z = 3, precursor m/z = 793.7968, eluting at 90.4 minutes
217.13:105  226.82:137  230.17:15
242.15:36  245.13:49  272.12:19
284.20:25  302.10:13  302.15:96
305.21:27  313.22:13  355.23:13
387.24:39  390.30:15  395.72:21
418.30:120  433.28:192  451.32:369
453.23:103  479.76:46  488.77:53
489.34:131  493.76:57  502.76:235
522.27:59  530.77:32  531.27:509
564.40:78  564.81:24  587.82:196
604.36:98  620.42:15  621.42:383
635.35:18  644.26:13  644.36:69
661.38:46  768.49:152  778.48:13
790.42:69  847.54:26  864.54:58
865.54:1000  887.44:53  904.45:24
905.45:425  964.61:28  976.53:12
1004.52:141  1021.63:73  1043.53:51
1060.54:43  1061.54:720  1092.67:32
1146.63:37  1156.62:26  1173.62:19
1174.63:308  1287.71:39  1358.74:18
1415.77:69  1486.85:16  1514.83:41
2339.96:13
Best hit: [TMTpro]-IAN[Deamidated]GEDVGLLAGVPFGIK[TMTpro] (high)
Modified residues: a TMTpro tag on the N-terminus, deamidation on N3 and a TMTpro tag on K18; Theoretical neutral mass: 2378.3706 Da; Mass error: -0.9 ppm; Matched intensity: 74%; Order taken from the database: none
Fragment assignments: {"865.54": "y5", "1061.54": "b8", "905.45": "b6", "621.42": "y3", "451.32": "y1", "1174.63": "b9", "433.28": "y5 2+", "768.49": "y4", "1004.52": "b7", "489.34": "b2", "418.30": "b1", "217.13": "internal PF-CO", "604.36": "b3", "302.15": "internal PFG", "564.40": "y2", "1021.63": "y7", "790.42": "b5", "644.36": "b4-NH3", "1415.77": "b12", "887.44": "b6-H2O", "1043.53": "b8-H2O", "245.13": "internal PF", "661.38": "b4", "1514.83": "b13", "1287.71": "b10", "1146.63": "a9", "242.15": "internal LAG", "1092.67": "y8", "964.61": "y6", "305.21": "whole tag", "1156.62": "b9-H2O", "284.20": "internal GLL", "272.12": "internal DVG", "1358.74": "b11", "390.30": "a1", "355.23": "internal GLLA", "302.10": "internal N[Deamidated]GE", "976.53": "a7"}

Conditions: Cleavage enzyme: trypsin. The data come from Orbitrap Fusion Lumos.